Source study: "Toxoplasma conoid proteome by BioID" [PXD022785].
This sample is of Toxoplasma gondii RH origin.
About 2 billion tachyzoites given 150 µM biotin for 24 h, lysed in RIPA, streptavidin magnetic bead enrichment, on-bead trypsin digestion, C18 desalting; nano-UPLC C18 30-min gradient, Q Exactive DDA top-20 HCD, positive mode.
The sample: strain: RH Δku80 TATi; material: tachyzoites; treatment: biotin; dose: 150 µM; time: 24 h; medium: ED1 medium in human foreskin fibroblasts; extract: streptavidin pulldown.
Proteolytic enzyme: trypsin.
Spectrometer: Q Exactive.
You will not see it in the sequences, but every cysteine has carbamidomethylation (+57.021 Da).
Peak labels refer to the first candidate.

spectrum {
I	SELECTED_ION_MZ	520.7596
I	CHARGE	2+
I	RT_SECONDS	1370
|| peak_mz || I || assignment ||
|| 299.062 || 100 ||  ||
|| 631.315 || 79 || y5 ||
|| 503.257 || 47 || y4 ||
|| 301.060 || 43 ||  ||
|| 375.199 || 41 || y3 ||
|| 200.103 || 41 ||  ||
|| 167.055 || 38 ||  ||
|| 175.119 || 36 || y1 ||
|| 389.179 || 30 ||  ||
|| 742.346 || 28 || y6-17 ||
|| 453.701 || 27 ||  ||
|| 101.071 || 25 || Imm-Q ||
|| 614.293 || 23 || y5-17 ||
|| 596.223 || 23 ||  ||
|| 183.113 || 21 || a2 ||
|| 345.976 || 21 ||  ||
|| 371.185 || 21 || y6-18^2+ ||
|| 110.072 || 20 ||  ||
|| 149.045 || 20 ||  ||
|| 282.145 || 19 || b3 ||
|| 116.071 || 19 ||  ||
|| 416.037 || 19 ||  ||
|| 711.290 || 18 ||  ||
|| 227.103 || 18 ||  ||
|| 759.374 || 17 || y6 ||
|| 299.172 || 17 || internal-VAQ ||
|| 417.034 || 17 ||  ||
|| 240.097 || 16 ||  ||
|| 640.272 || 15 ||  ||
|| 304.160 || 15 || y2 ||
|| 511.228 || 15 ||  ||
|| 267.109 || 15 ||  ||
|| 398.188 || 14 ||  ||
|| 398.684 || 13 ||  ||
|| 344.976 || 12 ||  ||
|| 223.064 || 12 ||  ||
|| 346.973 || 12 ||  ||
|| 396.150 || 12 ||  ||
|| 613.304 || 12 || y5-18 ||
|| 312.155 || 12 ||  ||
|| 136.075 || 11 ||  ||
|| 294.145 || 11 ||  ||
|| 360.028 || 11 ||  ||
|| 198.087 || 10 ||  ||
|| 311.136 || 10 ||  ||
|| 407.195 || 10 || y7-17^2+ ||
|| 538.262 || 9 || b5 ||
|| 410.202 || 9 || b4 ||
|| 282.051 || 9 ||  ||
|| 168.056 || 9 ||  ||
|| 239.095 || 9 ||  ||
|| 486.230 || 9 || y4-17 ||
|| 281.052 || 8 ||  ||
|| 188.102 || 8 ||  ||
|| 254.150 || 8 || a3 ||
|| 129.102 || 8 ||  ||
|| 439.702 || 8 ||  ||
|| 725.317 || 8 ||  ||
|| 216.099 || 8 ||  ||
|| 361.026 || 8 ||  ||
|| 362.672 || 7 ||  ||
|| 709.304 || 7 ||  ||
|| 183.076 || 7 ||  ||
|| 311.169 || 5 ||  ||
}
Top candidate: [Gln->pyro-Glu]-QVAQQQAER
Confidence: 0.99
PTMs: cyclisation to pyroglutamate on the N-terminus; Formula: C42H69N15O16; Theoretical neutral mass: 1039.5047 Da; Precursor error: -0.0 ppm; Share of listed intensity explained: 37%; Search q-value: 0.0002; Source protein: Prohibitin (BN1205_022550, B9PGD2); Position in protein: 193-201; Measured neutral mass: 1039.505 Da